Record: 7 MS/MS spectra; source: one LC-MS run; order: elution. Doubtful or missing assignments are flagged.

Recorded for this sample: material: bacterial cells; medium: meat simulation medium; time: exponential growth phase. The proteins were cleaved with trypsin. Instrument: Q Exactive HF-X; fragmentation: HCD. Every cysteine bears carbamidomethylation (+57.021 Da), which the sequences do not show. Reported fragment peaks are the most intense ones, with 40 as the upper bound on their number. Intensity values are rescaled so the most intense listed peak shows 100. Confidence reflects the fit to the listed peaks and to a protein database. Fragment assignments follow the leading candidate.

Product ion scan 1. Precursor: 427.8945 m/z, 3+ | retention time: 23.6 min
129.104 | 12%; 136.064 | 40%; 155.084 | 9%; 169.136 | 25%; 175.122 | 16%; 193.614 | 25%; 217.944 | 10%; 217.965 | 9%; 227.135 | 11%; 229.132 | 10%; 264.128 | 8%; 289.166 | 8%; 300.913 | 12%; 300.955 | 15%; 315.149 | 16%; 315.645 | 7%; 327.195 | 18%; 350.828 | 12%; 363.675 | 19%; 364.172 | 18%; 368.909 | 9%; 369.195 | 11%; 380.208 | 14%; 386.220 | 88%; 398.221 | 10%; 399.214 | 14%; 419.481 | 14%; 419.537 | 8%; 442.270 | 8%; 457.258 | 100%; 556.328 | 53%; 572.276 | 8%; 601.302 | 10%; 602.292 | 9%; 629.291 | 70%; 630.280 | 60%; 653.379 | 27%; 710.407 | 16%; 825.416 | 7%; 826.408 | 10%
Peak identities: none made
Suggested sequence: none found
Observed mass: 1280.662 Da

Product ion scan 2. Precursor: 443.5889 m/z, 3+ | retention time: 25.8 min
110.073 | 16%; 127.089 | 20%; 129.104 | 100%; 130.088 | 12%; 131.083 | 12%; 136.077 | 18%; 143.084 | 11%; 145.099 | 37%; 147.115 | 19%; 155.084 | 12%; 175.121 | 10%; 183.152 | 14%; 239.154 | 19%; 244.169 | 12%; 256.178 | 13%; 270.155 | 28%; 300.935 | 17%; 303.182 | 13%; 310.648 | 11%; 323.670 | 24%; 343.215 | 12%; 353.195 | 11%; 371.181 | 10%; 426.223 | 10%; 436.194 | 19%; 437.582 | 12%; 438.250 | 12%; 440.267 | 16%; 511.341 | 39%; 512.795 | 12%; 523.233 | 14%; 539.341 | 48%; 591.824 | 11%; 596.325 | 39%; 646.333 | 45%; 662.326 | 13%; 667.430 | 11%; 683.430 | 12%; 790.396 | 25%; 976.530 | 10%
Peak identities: none made
Suggested sequence: none found
Observed mass: 1327.745 Da

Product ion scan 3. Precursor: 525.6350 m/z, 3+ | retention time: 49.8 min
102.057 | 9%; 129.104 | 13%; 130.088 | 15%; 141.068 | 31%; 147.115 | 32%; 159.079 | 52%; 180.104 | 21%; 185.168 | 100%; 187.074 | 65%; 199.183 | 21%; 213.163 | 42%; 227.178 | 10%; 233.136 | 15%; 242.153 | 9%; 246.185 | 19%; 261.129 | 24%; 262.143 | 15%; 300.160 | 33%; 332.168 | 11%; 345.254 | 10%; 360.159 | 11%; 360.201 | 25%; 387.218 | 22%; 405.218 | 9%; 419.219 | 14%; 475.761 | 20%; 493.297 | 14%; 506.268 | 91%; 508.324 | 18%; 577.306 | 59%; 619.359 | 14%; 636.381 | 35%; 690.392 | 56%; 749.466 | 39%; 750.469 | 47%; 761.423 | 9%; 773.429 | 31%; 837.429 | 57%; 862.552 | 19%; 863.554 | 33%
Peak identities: none made
Suggested sequence: no reliable match
Observed mass: 1573.883 Da

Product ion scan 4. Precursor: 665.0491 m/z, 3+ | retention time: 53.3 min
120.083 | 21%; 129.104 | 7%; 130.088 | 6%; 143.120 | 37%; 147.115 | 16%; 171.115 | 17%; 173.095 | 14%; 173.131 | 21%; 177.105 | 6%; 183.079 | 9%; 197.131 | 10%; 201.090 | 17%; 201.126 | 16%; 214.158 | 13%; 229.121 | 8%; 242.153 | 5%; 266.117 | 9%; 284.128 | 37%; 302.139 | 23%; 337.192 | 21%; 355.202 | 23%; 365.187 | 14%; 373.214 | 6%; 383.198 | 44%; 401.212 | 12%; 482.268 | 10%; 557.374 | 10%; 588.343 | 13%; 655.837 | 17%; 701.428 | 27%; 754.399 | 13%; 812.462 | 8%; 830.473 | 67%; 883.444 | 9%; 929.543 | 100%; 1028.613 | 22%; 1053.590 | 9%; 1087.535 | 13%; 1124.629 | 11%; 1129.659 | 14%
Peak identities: 129.104 = y1-H2O; 130.088 = y1-NH3; 147.115 = y1; 173.095 = b2; 337.192 = y3-H2O; 355.202 = y3; 482.268 = b5-H2O; 1124.629 = y10
Suggested sequence: TAVVEGLAQKIVNSEVPQ[Ammonia-loss]K
Confidence: less likely, 35%
Runners-up: other - more likely than not, 65%
Observed mass: 1992.125 Da

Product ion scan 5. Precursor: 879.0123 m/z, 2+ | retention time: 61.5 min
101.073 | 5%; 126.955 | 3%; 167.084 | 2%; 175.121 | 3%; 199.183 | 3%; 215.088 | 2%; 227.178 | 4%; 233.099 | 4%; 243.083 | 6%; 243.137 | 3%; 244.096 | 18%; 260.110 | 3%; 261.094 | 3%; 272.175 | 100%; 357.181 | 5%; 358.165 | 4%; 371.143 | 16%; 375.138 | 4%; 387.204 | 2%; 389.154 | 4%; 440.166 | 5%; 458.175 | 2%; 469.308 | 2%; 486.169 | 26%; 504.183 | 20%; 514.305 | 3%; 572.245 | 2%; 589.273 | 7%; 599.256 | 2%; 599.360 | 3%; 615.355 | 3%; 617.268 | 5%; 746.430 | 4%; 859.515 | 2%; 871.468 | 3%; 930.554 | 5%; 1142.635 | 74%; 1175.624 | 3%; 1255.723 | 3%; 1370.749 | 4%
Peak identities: 175.121 = y1; 199.183 = a2; 227.178 = b2; 357.181 = internal ELN; 469.308 = b4; 514.305 = y4; 615.355 = y5; 1175.624 = y10
Suggested sequence: IILELNN[Deamidated]AFITPIER
Confidence: less likely, 30%
Runners-up: IILELN[Deamidated]NAFITPIER - less likely, 30%; other - about even, 40%
Localization is not certain.
Observed mass: 1756.010 Da

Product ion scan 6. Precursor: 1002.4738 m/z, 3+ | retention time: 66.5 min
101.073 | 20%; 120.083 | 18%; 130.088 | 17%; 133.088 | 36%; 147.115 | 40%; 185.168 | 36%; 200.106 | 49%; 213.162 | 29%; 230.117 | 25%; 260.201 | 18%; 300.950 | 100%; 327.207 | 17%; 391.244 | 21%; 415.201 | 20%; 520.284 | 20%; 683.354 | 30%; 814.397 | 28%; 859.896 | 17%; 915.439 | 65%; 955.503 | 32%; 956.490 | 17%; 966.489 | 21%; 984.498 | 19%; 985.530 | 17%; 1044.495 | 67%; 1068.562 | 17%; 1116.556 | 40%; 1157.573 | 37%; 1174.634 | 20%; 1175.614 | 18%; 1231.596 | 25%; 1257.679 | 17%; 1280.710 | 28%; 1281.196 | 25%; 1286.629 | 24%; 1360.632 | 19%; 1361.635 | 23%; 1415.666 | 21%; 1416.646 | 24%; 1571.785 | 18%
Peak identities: 101.073 = imm. Q; 120.083 = imm. F; 130.088 = y1-NH3; 147.115 = y1; 200.106 = b2; 230.117 = internal TQ; 260.201 = y2; 391.244 = y3; 520.284 = y4; 683.354 = y5; 814.397 = y6; 859.896 = b14++; 915.439 = y7; 1044.495 = y8; 1116.556 = b9; 1157.573 = y9; 1231.596 = b10; 1286.629 = y10; 1360.632 = b11; 1361.635 = b11 iso1; 1415.666 = y11
Suggested sequence: AQYEVFHQIDETQEELETMYEMLK with an M+1 precursor
Confidence: almost certain, 99%
Calculated mass: 3003.3518 Da
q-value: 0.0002
Observed mass: 3004.400 Da (M+1 peak)
Residues whose order the peaks leave open: A1-Q2, Y3-I9, T12-Q13

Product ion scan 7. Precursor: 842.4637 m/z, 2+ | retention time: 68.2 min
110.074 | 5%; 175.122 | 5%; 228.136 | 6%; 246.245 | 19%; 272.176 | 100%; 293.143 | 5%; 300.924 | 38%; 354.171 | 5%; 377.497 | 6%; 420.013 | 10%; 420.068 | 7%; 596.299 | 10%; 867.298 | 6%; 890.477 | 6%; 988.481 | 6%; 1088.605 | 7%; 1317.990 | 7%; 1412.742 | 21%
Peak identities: 175.122 = y1; 272.176 = y2; 354.171 = b3; 596.299 = b5; 890.477 = y7; 1088.605 = y9; 1412.742 = b12
Suggested sequence: Q[Ammonia-loss]ELIEVVDFLKDPR
Confidence: less likely, 35%
Runners-up: other - more likely than not, 65%
Observed mass: 1682.913 Da